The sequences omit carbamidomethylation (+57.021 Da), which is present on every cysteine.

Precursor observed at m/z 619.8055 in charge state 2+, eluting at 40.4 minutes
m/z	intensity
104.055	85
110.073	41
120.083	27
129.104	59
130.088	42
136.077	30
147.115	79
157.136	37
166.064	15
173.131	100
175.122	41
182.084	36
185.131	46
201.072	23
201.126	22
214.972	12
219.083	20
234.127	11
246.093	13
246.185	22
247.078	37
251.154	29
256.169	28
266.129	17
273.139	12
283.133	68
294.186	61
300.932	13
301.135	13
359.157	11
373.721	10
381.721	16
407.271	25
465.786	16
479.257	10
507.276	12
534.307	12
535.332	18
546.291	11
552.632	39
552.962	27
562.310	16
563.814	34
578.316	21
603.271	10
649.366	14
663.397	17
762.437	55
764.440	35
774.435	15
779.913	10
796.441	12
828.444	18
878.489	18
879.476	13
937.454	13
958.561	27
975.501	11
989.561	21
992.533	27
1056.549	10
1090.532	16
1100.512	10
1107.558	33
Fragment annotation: 147.115 y1 +K, 294.186 y2 +F, 407.271 y3 +L, 535.332 y4 +Q, 663.397 y5 +Q, 764.440 y6 +T, 878.489 y7 +N, 992.533 y8 +N, 1107.558 y9 +N[Deamidated], 247.078 b2 +MN[Deamidated], 129.104 y1-H2O, 130.088 y1-NH3, 373.721 y6-H2O^2+, 975.501 y8-NH3, 1090.532 y9-NH3, 219.083 a2, 104.055 imm M, 120.083 imm F
Proposed sequence: MN[Deamidated]NNTQQLFK (confident, 98%)
Modifications: deamidation on N2
Calculated mass: 1237.5761 Da
Error: +16.4 ppm
Explained intensity: 36%
Backbone bonds with an ion: 9 of 9
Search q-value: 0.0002
Measured neutral mass: 1237.596 Da

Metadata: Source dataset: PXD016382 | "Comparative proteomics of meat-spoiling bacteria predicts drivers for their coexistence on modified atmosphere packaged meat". Recorded for this sample: material: bacterial cells; medium: meat simulation medium; time: exponential growth phase. Cleaved with trypsin. Acquisition: HCD on Q Exactive HF-X.